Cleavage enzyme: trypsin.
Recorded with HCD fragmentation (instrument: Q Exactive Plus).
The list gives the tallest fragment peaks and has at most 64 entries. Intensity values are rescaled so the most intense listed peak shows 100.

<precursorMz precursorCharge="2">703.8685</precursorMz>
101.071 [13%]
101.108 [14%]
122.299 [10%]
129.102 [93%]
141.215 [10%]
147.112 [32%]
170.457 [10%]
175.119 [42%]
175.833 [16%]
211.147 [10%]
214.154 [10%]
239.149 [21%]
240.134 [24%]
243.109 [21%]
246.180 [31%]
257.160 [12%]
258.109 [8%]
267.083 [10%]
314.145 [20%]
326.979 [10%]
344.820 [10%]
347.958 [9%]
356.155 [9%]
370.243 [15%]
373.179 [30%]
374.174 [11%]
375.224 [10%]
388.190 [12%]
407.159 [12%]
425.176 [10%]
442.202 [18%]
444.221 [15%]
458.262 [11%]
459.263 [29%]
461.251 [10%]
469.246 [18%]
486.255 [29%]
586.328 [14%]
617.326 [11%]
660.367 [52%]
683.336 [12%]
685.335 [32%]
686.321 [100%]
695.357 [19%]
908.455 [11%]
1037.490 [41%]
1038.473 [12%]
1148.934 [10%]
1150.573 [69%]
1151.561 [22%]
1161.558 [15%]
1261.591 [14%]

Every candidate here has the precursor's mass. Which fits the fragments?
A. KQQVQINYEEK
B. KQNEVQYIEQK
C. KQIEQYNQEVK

KQIEQYNQEVK, labeled C. Number of matched b and y ions: 3 for A, 3 for B and 10 for C.

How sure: 99%
Peaks accounted for:
- 101.071: Imm-Q
- 101.108: a1
- 129.102: y1-H2O
- 147.112: y1
- 239.149: b2-H2O
- 240.134: b2-NH3
- 246.180: y2
- 257.160: b2
- 370.243: b3
- 375.224: y3
- 444.221: b7-NH3(2+)
- 486.255: y4-NH3
- 617.326: y5
- 695.357: p-NH3(2+)
- 908.455: y7
- 1037.490: y8
- 1150.573: y9
- 1161.558: b9
- 1261.591: y10-NH3